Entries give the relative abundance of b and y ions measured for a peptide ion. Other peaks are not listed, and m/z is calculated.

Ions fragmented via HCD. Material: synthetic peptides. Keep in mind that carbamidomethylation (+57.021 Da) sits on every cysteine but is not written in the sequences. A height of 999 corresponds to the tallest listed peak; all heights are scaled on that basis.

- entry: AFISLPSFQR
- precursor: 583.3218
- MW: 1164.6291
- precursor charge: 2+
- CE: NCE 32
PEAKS
(634.331,999)(y_5) (834.447,559)(y_7) (219.113,340)(b_2) (947.531,180)(y_8) (747.415,130)(y_6)
(419.229,70)(b_4) (332.197,60)(b_3) (317.669,50)(y_5²⁺) (175.119,30)(y_1) (374.211,30)(y_6²⁺)
(537.278,30)(y_4)
//

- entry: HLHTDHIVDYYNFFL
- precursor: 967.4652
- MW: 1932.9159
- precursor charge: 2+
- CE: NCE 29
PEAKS
(754.849,999)(b_12²⁺) (828.384,480)(b_13²⁺) (534.765,400)(b_9²⁺) (616.296,330)(b_10²⁺) (697.828,260)(b_11²⁺)
(251.150,250)(b_2) (953.495,200)(b_8) (1068.522,180)(b_9) (1231.585,170)(b_10) (279.170,160)(y_2)
(854.427,160)(b_7) (1508.692,130)(b_12) (604.284,110)(b_5) (741.343,110)(b_6) (1394.649,110)(b_11)
(901.918,90)(b_14²⁺) (427.717,70)(b_7²⁺)
//

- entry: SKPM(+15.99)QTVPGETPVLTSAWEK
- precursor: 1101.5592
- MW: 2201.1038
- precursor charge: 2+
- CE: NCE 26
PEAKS
(1414.721,999)(y_13) (993.996,714)(y_18²⁺) (788.397,357)(b_7) (1030.557,71)(y_9) (1513.790,71)(y_14)
//

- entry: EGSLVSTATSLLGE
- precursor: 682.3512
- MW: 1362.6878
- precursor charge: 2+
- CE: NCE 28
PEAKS
(205.082,999)(y_2) (148.060,380)(y_1) (318.166,330)(y_3) (187.071,190)(b_2) (486.256,130)(b_5)
(1046.536,100)(b_11) (387.187,90)(b_4) (619.330,80)(y_6) (745.373,80)(b_8) (518.282,70)(y_5)
(878.447,70)(y_9) (933.452,70)(b_10) (846.420,60)(b_9) (1159.620,60)(b_12) (274.103,50)(b_3)
(431.250,50)(y_4) (573.288,50)(b_6) (690.367,40)(y_7) (791.415,20)(y_8) (977.515,20)(y_10)
//

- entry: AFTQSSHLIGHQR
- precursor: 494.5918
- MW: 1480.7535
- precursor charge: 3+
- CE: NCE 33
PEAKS
(632.331,999)(y_11²⁺) (497.258,619)(y_4) (610.342,529)(y_5) (517.778,410)(y_9²⁺) (219.113,280)(b_2)
(723.426,240)(y_6) (430.746,180)(y_7²⁺) (581.807,160)(y_10²⁺) (1034.549,130)(y_9) (175.119,110)(y_1)
(474.262,110)(y_8²⁺) (303.178,90)(y_2) (440.236,90)(y_3) (705.865,90)(y_12²⁺) (654.328,80)(b_12²⁺)
(860.485,80)(y_7) (947.517,60)(y_8) (320.160,50)(b_3) (362.217,40)(y_6²⁺) (305.675,30)(y_5²⁺)
(220.622,20)(y_3²⁺)
//

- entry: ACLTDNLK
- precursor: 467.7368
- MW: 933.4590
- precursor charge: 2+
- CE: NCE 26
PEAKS
(703.398,999)(y_6) (590.314,509)(y_5) (232.075,460)(b_2) (432.218,200)(y_7²⁺) (489.267,80)(y_4)
(345.159,40)(b_3) (374.240,40)(y_3) (863.429,40)(y_7) (147.113,30)(y_1) (260.197,20)(y_2)
//

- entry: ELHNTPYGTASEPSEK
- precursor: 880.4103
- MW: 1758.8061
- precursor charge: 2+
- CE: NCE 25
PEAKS
(759.347,999)(y_14²⁺) (1165.537,799)(y_11) (595.283,549)(b_5) (460.240,519)(y_4) (380.193,310)(b_3)
(1380.628,280)(y_13) (1266.585,250)(y_12) (1300.580,240)(b_12) (494.236,210)(b_4) (815.889,140)(y_15²⁺)
(905.421,90)(y_9) (676.315,60)(y_6) (747.352,60)(y_7) (589.283,50)(y_5) (147.113,40)(y_1)
(855.400,40)(b_7) (1013.469,40)(b_9) (1068.484,40)(y_10) (1084.506,40)(b_10) (276.155,30)(y_2)
(848.400,30)(y_8) (1171.538,30)(b_11) (1613.708,30)(b_15) (363.187,20)(y_3) (807.358,20)(b_15²⁺)
(912.421,20)(b_8) (692.336,10)(b_6)
//